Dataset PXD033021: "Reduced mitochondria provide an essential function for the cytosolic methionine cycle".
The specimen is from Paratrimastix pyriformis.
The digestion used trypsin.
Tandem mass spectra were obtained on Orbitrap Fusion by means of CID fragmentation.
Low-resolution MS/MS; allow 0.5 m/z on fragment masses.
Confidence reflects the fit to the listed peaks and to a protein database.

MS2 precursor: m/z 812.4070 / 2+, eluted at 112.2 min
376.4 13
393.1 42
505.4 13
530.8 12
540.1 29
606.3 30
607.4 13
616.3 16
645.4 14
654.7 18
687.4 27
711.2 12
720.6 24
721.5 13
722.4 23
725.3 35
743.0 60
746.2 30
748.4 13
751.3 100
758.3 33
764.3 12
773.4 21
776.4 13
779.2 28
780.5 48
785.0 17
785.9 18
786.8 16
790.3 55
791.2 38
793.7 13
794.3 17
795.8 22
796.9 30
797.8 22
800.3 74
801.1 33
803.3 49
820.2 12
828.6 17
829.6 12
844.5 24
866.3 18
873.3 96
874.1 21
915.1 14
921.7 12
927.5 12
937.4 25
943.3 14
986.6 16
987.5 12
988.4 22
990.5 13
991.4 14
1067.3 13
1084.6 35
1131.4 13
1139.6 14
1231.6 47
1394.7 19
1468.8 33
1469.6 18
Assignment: [TMT6plex]-YFFADC[Carbamidomethyl]TTLTR, confident
Modifications: a TMT 6/10/11-plex tag on the N-terminus and carbamidomethylation on C6; Precursor mass error: +1.8 ppm; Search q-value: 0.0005; Precursor neutral mass: 1622.799 Da; Cleavage: one end was not made by the enzyme; Order taken from the database: C6-R11
Explained peaks: y6 at 751.3, y6^2 at 376.4, y7 +D at 866.3, y8 +A at 937.4, y9 +F at 1084.6, y10 +F at 1231.6, y10^2 at 616.3, b1 +[TMT6plex]-Y at 393.1, b2 +F at 540.1, b3 +F at 687.4, b4 +A at 758.3, b5 +D at 873.3, y9-NH3 at 1067.3, prec-H2O^2 at 803.3